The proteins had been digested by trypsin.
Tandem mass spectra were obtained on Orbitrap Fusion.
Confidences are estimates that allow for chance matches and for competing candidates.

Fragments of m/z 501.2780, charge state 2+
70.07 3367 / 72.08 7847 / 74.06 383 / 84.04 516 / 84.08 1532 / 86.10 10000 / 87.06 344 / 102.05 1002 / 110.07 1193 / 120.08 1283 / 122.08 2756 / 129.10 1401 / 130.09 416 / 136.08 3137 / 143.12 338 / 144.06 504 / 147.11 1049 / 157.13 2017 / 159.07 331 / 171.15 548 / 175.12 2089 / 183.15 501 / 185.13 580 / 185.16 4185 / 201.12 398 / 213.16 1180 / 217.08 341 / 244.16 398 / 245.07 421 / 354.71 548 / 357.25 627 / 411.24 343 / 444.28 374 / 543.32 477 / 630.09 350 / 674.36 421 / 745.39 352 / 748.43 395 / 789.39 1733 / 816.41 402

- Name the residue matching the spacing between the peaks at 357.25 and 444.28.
  Delta = 87.03; match: serine (S) (residue mass 87.03).

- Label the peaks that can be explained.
  86.10 is Imm-L/I | 72.08 is Imm-V | 185.16 is a2 | 70.07 is Imm-P | 789.39 is y7 | 84.08 is Imm-K-NH3 | 129.10 is y1-H2O | 213.16 is b2 | 147.11 is y1 | 102.05 is Imm-E | 357.25 is y3 | 84.04 is Imm-E-H2O | 674.36 is y6 | 130.09 is y1-NH3 | 74.06 is Imm-T | 444.28 is y4 | 217.08 is internal DT

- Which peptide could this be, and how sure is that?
  VLDTESPIK
Estimated confidence: 98%